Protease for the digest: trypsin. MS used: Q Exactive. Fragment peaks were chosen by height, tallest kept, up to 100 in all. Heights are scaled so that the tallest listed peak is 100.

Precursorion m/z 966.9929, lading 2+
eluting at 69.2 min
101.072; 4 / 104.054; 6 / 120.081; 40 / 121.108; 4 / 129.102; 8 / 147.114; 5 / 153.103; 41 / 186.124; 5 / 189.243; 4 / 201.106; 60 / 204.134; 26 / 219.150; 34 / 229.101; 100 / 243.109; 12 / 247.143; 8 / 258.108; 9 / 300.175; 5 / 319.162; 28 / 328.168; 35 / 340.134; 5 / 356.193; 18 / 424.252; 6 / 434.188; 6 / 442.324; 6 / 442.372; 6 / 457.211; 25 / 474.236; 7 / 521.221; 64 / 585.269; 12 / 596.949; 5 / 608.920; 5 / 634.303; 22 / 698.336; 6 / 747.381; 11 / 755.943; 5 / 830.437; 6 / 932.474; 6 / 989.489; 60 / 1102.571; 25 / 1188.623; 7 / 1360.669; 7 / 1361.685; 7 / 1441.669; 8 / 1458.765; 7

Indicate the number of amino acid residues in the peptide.
18 amino acid residues.

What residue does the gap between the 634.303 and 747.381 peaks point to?
The match is leucine or isoleucine (L/I): gap 113.078, residue mass 113.084.

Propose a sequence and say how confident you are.
- FVPMVEQLGGQLISDDGK, probability 0.99

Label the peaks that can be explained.
147.114 is y_1, 204.134 is y_2, 319.162 is y_3, 434.188 is y_4, 521.221 is y_5, 634.303 is y_6, 747.381 is y_7, 932.474 is y_9, 989.489 is y_10, 1102.571 is y_11, 1458.765 is y_14, 247.143 is b_2, 129.102 is y_1-H2O, 186.124 is y_2-H2O, 219.150 is a_2, 201.106 is int(PM-CO), 229.101 is int(PM), 243.109 is int(GGQ), 258.108 is int(EQ), 328.168 is int(VPM), 356.193 is int(QLGG), 457.211 is int(PMVE), 585.269 is int(PMVEQ), 101.072 is Q immonium, 104.054 is M immonium, 120.081 is F immonium

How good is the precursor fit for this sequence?
Compared with the calculated m/z (966.9904), the error amounts to +2.6 ppm.